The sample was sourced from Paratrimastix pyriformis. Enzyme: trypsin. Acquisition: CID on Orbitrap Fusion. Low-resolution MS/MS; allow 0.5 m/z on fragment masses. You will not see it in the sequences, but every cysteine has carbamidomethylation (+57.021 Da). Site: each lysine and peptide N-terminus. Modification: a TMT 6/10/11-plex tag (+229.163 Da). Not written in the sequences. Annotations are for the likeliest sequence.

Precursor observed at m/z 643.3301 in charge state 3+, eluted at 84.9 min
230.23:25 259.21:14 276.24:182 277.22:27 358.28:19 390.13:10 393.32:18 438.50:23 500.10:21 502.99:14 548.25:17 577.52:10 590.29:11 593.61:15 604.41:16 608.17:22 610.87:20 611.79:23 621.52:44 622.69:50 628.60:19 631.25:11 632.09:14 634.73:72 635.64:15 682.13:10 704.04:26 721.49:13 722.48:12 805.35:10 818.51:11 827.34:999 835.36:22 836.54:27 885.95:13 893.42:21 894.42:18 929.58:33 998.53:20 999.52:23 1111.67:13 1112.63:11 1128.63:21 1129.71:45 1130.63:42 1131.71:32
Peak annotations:
| m/z | ion |
|---|---|
| 276.24 | y(2) |
| 438.50 | b(5)^2+ |
| 621.52 | y(5) |
| 704.04 | b(10)^2+ |
| 827.34 | b(12)^2+ |
Suggested sequence: NFIRDETTTVMDTR
Reliability: almost certain, 99%
Other contenders: none close
Modifications: only the fixed ones | Molecular formula: C78[13C]4H135N22[15N]O28S | Monoisotopic mass: 1926.9672 Da | Error: +0.7 ppm | Explained intensity: 60% | Backbone bonds with an ion: 4 of 13 | Protein: ABC3 transporter permease C-terminal domain-containing protein (PAPYR_3178, A0ABQ8UQ25) | Position in protein: 967-980 | Species: Paratrimastix pyriformis